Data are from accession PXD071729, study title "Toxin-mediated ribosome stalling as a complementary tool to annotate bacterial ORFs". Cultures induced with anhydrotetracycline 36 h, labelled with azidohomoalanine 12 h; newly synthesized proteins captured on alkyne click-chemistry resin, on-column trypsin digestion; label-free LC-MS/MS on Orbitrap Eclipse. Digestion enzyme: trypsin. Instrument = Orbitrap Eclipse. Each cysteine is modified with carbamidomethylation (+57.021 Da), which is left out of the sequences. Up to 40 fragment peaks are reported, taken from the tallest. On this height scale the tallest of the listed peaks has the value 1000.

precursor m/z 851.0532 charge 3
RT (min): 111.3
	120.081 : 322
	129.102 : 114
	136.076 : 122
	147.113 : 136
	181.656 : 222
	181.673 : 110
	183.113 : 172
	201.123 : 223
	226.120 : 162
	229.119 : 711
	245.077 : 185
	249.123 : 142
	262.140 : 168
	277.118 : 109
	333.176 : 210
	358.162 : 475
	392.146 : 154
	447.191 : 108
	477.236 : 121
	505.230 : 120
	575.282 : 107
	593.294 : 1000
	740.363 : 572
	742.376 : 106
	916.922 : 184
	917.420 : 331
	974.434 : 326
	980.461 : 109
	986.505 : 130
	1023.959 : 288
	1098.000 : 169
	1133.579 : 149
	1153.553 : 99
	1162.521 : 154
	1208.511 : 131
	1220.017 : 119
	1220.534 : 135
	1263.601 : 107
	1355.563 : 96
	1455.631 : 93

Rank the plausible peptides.
LDEFVDGNDHFEFFVFPYADK
Reliability: very strong, 99%

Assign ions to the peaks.
- 147.113: y1 +K
- 262.140: y2 +D
- 333.176: y3 +A
- 593.294: y5 +PY
- 740.363: y6 +F
- 986.505: y8 +FV
- 1133.579: y9 +F
- 916.922: y15 2+
- 974.434: y16 2+ +D
- 1023.959: y17 2+ +V
- 229.119: b2 +LD
- 358.162: b3 +E
- 505.230: b4 +F
- 129.102: y1-H2O
- 575.282: y5-H2O
- 201.123: a2
- 477.236: a4
- 245.077: DE internal
- 249.123: EF-CO internal
- 277.118: EF internal
- 392.146: DEF internal
- 447.191: PYAD internal
- 120.081: immonium F
- 136.076: immonium Y
- 917.420: y15 2+ iso1